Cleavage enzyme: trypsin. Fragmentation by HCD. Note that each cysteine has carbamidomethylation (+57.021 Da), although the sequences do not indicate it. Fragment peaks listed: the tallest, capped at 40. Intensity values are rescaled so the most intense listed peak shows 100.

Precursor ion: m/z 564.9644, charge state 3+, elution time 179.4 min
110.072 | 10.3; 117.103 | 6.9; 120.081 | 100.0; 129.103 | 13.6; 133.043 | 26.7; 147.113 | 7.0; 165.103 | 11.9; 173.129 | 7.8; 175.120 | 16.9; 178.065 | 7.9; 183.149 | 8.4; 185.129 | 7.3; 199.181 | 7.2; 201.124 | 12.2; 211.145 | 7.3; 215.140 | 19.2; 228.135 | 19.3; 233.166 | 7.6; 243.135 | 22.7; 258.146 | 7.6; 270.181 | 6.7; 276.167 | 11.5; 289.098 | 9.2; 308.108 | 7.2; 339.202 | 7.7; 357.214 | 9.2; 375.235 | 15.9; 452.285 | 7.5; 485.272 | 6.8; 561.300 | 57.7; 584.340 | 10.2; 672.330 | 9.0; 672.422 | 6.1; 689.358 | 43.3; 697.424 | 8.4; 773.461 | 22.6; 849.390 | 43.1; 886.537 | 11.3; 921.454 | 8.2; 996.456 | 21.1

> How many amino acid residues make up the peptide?
The peptide has 15 residues.

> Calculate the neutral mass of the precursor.
(m/z − 1.00728) × 3 = 1691.871 Da.

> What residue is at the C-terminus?
The residue is arginine (R).

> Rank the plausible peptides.
VQSLGVLFCQGEVTR (99%)

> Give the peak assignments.
imm(F) = 120.081, imm(C(cam)) = 133.043, internal SL-CO = 173.129, y(1) = 175.120, internal SL = 201.124, b(2) = 228.135, internal SLG = 258.146, internal LGV = 270.181, y(2) = 276.167, internal CQ = 289.098, internal FC = 308.108, internal SLGV = 357.214, y(3) = 375.235, b(5) = 485.272, y(5) = 561.300, b(6) = 584.340, y(6)-NH3 = 672.330, y(6) = 689.358, b(7) = 697.424, y(7) = 849.390, y(8) = 996.456

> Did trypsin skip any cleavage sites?
The peptide contains none.

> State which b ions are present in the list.
b2, b5, b6 and b7.

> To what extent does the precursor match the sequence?
Theory gives m/z 564.9628; the error is then +2.9 ppm.

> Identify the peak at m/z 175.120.
That's y(1) at m/z 175.120, in other words the last residue (R), charge 1+.